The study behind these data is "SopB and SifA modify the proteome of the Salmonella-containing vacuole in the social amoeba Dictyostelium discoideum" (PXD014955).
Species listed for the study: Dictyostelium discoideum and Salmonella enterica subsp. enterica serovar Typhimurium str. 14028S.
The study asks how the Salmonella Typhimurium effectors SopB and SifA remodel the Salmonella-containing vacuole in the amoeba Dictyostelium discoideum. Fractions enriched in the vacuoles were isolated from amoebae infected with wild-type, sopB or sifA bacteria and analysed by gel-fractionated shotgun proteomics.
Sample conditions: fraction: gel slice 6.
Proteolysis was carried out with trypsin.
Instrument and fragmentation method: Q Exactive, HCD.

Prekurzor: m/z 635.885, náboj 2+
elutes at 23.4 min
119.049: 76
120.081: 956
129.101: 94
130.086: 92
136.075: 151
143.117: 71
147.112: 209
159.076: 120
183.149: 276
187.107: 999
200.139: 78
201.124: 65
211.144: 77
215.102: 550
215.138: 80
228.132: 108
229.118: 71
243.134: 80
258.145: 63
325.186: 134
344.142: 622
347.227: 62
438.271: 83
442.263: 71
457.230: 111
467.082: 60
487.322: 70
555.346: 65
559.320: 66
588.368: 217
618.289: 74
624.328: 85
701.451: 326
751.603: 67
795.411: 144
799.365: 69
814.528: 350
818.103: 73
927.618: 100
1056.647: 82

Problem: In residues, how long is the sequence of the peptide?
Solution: It contains 11 residues.

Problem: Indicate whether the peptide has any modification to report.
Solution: Negative.

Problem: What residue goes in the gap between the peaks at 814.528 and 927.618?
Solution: The interval measures 113.090 and matches leucine or isoleucine (L/I), residue mass 113.084.

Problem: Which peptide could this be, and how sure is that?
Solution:
#1 DVEILLTNLLK | almost certain, 99%

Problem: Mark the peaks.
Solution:
mz,ion
187.107,a2
344.142,b3
215.102,b2
814.528,y7
701.451,y6
588.368,y5
147.112,y1
457.230,b4
228.132,internal NL
927.618,y8
129.101,y1-H2O
130.086,y1-NH3
1056.647,y9
243.134,internal EI
215.138,internal LT
200.139,internal NL-CO
229.118,internal VE
442.263,internal LLTN
487.322,y4

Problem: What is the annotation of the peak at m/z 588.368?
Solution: The ion y5 gives the peak at m/z 588.368; it corresponds to the last 5 residues (TNLLK), charge 1+.

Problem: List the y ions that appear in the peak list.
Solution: y1, y4, y5, y6, y7, y8 and y9.

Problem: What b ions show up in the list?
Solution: b2, b3 and b4.